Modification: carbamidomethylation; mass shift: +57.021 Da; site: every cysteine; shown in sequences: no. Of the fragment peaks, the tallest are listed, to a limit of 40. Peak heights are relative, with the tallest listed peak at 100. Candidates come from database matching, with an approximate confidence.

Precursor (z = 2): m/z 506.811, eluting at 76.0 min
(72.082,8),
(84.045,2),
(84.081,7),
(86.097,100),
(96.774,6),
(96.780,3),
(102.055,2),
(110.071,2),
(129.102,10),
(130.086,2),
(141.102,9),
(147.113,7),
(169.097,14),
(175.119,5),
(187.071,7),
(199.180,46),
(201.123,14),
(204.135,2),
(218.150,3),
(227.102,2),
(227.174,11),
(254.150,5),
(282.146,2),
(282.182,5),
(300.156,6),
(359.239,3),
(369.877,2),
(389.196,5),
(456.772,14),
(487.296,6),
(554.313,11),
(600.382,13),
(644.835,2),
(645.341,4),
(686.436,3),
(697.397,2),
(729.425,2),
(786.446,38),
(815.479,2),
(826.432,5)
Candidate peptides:
  LLGELQALR, 99%
Calculated mass: 1011.6077 Da | Backbone bonds with an ion: 6 of 8 | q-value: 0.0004 | Organism: Bacillus subtilis
Annotation:
(72.082,8) (unassigned),
(84.045,2) (immonium E-18),
(84.081,7) (unassigned),
(86.097,100) (immonium L/I),
(96.774,6) (unassigned),
(96.780,3) (unassigned),
(102.055,2) (immonium E),
(110.071,2) (unassigned),
(129.102,10) (unassigned),
(130.086,2) (unassigned),
(141.102,9) (unassigned),
(147.113,7) (unassigned),
(169.097,14) (unassigned),
(175.119,5) (y1),
(187.071,7) (int(GE)),
(199.180,46) (a2),
(201.123,14) (unassigned),
(204.135,2) (unassigned),
(218.150,3) (unassigned),
(227.102,2) (unassigned),
(227.174,11) (b2),
(254.150,5) (unassigned),
(282.146,2) (int(LGE-18)),
(282.182,5) (unassigned),
(300.156,6) (int(LGE)),
(359.239,3) (y3),
(369.877,2) (unassigned),
(389.196,5) (unassigned),
(456.772,14) (unassigned),
(487.296,6) (y4),
(554.313,11) (unassigned),
(600.382,13) (y5),
(644.835,2) (unassigned),
(645.341,4) (unassigned),
(686.436,3) (unassigned),
(697.397,2) (unassigned),
(729.425,2) (y6),
(786.446,38) (y7),
(815.479,2) (unassigned),
(826.432,5) (unassigned)

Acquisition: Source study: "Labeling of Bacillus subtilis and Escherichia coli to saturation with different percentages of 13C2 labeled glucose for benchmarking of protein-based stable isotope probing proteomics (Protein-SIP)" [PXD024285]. Species listed for the study: Escherichia coli and Bacillus subtilis subsp. subtilis 6051-HGW. Sample conditions: strain: ATCC 6051; material: cells; medium: Bacillus minimal medium with glucose; treatment: glucose-2-13C labeling; dose: 0% 13C2 glucose (natural abundance). Peptides were produced with trypsin as the protease. Recorded with HCD fragmentation (instrument: Q Exactive Plus).